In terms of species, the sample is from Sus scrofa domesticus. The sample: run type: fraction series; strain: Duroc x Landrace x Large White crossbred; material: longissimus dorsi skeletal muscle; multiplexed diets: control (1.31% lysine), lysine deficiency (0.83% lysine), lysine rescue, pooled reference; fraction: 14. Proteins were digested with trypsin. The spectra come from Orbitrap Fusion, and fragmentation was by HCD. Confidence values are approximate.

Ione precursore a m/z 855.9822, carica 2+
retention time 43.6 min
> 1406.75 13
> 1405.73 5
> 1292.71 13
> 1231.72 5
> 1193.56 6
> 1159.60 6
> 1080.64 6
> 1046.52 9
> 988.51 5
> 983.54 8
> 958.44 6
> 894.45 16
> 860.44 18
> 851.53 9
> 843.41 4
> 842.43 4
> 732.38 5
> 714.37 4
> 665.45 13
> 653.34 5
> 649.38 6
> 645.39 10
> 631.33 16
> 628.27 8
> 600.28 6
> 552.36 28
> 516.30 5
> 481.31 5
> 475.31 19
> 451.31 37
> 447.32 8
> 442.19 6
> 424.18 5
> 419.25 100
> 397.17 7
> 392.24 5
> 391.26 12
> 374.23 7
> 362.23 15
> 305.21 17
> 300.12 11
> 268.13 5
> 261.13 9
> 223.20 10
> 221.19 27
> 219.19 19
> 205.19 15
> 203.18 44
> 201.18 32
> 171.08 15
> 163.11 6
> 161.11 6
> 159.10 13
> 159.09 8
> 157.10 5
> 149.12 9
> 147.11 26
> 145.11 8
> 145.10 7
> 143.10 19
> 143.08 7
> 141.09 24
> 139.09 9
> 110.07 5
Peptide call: (+304.21)-NPDTQWITK(+304.21) (firm)
Modifications: an iTRAQ 8-plex tag on the N-terminus and an iTRAQ 8-plex tag on K9
Formula: C63[13C]14H123N19[15N]2O22
Monoisotopic mass: 1709.9562 Da
Intensity explained: 37%
Bond coverage: 8 of 8
Fragment assignments:
| m/z | ion |
|---|---|
| 159.09 | W immonium |
| 391.26 | a1 |
| 419.25 | b1 |
| 442.19 | PDTQ internal |
| 451.31 | y1 |
| 516.30 | b2 |
| 552.36 | y2 |
| 628.27 | PDTQW internal |
| 631.33 | b3 |
| 665.45 | y3 |
| 714.37 | b4-H2O |
| 732.38 | b4 |
| 842.43 | b5-H2O |
| 843.41 | b5-NH3 |
| 851.53 | y4 |
| 860.44 | b5 |
| 1046.52 | b6 |
| 1159.60 | b7 |
| 1292.71 | y8 |